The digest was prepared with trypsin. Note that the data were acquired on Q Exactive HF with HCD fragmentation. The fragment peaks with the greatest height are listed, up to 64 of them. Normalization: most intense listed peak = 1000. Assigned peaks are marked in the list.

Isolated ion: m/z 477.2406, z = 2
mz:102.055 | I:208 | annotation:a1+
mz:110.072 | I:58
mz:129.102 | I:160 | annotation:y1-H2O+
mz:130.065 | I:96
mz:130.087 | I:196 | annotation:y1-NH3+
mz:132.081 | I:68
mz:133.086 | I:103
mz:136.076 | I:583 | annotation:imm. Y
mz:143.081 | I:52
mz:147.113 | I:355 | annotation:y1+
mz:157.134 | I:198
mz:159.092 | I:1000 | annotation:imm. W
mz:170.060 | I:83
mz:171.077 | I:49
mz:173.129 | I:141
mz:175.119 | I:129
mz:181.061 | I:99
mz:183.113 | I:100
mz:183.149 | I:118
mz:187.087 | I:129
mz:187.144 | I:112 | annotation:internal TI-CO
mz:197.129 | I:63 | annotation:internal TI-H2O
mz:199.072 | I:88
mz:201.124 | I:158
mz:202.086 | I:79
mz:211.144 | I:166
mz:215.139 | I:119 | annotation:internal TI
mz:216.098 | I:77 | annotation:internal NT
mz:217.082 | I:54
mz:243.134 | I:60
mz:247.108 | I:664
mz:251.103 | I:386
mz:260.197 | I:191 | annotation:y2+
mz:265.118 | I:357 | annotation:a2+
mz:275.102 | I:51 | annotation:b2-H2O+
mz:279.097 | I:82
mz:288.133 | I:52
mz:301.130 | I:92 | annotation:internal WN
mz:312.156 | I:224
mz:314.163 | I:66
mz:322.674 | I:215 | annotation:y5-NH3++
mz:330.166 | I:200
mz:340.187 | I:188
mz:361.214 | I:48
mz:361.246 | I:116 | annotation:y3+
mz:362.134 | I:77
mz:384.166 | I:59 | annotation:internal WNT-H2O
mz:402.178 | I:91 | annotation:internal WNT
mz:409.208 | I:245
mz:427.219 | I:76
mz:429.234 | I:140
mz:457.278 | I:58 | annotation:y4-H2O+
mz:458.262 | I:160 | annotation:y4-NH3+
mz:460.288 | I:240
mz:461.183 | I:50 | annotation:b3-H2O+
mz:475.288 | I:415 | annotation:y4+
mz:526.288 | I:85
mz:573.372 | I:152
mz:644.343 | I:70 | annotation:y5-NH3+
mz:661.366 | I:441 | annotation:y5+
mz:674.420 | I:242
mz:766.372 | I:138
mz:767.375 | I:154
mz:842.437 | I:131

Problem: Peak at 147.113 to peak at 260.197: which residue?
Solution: Peak-to-peak difference 113.084; matches leucine or isoleucine (L/I), residue mass 113.084.

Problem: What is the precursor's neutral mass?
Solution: The calculation (m/z − 1.00728) × 2 returns 952.467 Da.

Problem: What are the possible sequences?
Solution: {"EYWNTIK": "high, 99%"}

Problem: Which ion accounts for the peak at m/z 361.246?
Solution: Peak at m/z 361.246, assigned y3+: the last 3 residues (TIK), charge 1+.

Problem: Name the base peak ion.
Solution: What appears at m/z 159.092 is imm. W, namely the immonium ion of tryptophan.